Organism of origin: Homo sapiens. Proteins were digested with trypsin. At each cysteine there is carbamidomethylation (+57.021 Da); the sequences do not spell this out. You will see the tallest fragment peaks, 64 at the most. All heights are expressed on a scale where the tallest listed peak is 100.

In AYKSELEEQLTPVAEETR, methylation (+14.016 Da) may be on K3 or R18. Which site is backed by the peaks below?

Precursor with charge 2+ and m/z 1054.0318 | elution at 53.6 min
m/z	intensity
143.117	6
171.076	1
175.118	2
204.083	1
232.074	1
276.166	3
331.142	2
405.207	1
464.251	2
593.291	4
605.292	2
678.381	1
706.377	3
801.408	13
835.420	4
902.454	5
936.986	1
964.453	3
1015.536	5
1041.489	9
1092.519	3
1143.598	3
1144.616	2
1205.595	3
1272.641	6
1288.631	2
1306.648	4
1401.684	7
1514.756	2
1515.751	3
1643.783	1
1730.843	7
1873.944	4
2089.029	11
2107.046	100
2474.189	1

Placement on K3 fits y_7 at 801.408, y_12 at 1401.684 and y_15 at 1730.843; placement on R18 does not. The peptide is AYK(me)SELEEQLTPVAEETR, with the modification on K3.

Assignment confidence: 90%
Assigned peaks:
y_1	175.118
y_2	276.166
y_3	405.207
b_4	464.251
b_5	593.291
y_5	605.292
a_6	678.381
b_6	706.377
y_7	801.408
b_7	835.420
y_8	902.454
y_16++	936.986
b_8	964.453
y_9	1015.536
b_9	1092.519
y_10	1143.598
b_10	1205.595
y_11	1272.641
b_11-H2O	1288.631
b_11	1306.648
y_12	1401.684
y_13	1514.756
y_13 iso1	1515.751
y_15	1730.843
precursor	2107.046